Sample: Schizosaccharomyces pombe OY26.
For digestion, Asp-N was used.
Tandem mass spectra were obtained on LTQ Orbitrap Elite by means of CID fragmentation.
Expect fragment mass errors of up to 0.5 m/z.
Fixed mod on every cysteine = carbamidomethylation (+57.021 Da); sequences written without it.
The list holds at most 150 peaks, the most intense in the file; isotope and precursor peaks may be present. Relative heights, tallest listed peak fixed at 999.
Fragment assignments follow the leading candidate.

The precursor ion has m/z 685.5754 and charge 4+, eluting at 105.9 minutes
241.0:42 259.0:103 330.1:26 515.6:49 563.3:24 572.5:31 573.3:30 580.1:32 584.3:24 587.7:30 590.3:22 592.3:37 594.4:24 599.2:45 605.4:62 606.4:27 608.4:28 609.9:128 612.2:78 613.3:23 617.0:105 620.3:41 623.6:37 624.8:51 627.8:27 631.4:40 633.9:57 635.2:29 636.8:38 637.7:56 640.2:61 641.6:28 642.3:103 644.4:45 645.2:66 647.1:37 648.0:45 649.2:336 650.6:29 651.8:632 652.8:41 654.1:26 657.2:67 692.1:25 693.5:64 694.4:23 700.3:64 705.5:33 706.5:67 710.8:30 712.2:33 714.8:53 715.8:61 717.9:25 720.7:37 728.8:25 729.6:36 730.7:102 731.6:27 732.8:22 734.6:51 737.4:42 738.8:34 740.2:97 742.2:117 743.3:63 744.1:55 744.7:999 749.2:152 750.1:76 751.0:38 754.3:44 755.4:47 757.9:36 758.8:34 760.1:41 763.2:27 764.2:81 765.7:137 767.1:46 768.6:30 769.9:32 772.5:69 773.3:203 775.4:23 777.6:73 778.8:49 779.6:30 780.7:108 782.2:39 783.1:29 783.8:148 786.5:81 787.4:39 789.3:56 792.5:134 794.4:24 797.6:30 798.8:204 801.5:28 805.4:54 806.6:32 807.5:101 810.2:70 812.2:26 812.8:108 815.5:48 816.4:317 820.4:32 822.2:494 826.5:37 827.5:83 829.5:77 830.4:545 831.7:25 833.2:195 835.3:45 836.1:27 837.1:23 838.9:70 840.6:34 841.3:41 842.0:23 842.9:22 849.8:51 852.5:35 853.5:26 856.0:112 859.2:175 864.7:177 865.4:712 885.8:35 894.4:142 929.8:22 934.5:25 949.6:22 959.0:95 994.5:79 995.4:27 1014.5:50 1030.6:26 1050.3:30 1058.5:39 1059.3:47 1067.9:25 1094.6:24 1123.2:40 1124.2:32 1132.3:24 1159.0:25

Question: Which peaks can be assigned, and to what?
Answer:
798.8,y13(2+)
786.5,b7
1030.6,b9
780.7,b13(2+)
830.4,b14(2+)
894.4,b15(2+)
959.0,b16(2+)
749.2,b19(3+)
822.2,b21(3+)
259.0,y2-H2O
787.4,b7 M+1

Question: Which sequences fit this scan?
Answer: DKGRLSEEDIERMVKEAEEFAEE (confidence 99%)

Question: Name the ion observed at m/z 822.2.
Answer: It is b21(3+) at m/z 822.2: the first 21 residues (DKGRLSEEDIERMVKEAEEFA), charge 3+.